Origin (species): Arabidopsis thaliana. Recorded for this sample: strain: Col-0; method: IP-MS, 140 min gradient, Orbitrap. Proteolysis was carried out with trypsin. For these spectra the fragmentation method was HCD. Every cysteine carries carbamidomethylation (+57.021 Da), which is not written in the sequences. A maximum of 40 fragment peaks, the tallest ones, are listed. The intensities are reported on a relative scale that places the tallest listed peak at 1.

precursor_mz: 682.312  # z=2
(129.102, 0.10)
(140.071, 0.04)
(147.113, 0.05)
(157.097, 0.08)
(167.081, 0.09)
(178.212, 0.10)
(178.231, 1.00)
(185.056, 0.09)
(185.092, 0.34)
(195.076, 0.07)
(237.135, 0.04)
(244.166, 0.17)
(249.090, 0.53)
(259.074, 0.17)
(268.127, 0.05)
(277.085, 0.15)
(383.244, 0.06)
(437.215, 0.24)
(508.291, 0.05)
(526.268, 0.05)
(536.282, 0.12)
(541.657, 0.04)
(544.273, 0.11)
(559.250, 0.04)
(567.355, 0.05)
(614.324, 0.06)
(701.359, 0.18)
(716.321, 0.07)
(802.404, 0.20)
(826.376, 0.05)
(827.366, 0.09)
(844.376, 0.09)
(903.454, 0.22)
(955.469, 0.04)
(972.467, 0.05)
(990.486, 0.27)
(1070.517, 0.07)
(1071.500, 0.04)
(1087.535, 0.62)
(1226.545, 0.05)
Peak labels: y1 at 147.11, y2 at 244.17, y5 at 614.32, y6 at 701.36, y7 at 802.40, y8 at 903.45, y9 at 990.49, y10 at 1087.54, y10(2+) at 544.27, b2 at 277.09, y1-H2O at 129.10, y9-H2O at 972.47, y10-NH3 at 1070.52, b2-H2O at 259.07, a2 at 249.09, int(PS-CO) at 157.10, int(PS-H2O) at 167.08, int(PS) at 185.09
Proposed peptides:
#1 M(ox)EPSTTSNQQPK	0.99
Modifications: oxidation on M1 | Calculated monoisotopic mass: 1362.6085 Da | Explained intensity: 58% | Cleavages seen: 8 of 11 | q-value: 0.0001 | Neutral mass: 1362.609 Da | Order taken from the database: M1-E2, N8-Q10